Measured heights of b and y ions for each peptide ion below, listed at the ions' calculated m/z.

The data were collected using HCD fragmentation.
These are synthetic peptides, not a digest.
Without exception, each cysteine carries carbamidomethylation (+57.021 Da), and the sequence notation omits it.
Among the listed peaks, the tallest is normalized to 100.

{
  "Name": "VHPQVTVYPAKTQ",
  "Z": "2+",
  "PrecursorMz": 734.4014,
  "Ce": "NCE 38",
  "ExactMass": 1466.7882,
  "moz": [147.076, 237.135, 248.124, 334.187, 376.219, 447.256, 462.246, 544.309, 561.314, 616.338, 661.367, 662.362, 707.372, 761.430, 806.441, 907.488, 924.494, 1006.557, 1092.584, 1231.668],
  "i": [9, 100, 22, 3, 20, 3, 6, 52, 9, 2, 3, 6, 22, 10, 2, 7, 6, 3, 1, 10],
  "assignment": ["y1", "b2", "y2", "b3", "y3", "y4", "b4", "y5", "b5", "y11++", "b12++", "b6", "y6", "b7", "y7", "y8", "b8", "y9", "b10", "y11"]
}

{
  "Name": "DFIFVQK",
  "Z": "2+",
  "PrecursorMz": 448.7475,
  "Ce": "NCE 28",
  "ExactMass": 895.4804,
  "moz": [147.113, 261.158, 263.103, 275.171, 317.700, 374.240, 376.187, 391.234, 521.308, 523.255, 634.392, 781.461],
  "i": [9, 14, 56, 25, 3, 24, 11, 2, 84, 2, 100, 2],
  "assignment": ["y1", "y4++", "b2", "y2", "y5++", "y3", "b3", "y6++", "y4", "b4", "y5", "y6"]
}

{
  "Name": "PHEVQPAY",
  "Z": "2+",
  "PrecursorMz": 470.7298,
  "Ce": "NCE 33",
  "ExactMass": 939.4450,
  "moz": [182.081, 235.119, 253.118, 296.148, 344.674, 350.171, 364.162, 463.230, 591.289, 688.341, 759.378],
  "i": [30, 35, 6, 33, 15, 22, 21, 30, 100, 2, 7],
  "assignment": ["y1", "b2", "y2", "b5++", "b6++", "y3", "b3", "b4", "b5", "b6", "b7"]
}

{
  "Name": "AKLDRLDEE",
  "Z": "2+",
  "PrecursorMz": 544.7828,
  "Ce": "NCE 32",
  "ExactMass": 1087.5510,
  "moz": [148.060, 200.139, 277.103, 313.223, 406.735, 428.250, 471.256, 509.264, 584.352, 661.315, 697.436, 776.342, 812.462, 889.426, 941.505, 1017.521],
  "i": [9, 20, 2, 5, 7, 2, 8, 24, 3, 8, 2, 27, 10, 100, 6, 2],
  "assignment": ["y1", "b2", "y2", "b3", "b7++", "b4", "b8++", "y8++", "b5", "y5", "b6", "y6", "b7", "y7", "b8", "y8"]
}